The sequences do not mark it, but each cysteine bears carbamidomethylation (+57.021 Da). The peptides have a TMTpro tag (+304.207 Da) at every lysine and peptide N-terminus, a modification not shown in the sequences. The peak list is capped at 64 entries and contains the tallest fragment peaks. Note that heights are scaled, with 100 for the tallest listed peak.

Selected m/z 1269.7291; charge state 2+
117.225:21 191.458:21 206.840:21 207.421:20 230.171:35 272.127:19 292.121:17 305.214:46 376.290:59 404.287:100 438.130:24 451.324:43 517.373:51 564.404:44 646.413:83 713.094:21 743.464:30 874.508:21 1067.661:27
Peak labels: [(451.324, "y1"), (564.404, "y2"), (404.287, "b1"), (517.373, "b2"), (646.413, "b3"), (743.464, "b4"), (874.508, "b5"), (376.290, "a1"), (305.214, "intact tag")]
Interpretation: VLEPMPSTAEISTSGAVLK
How sure: fairly confident
Modifications: only the fixed ones
Error: +6.5 ppm
Source protein: Contactin-1 (Cntn1, P12960)
Protein positions: 278-296
Observed mass: 2537.444 Da
Order not fixed by the main ion series: P6-V17

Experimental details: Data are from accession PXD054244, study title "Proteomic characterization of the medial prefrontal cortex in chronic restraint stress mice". Organism(s): Mus musculus. Recorded for this sample: material: medial prefrontal cortex. The digesting enzyme was trypsin. Run on Orbitrap Fusion Lumos.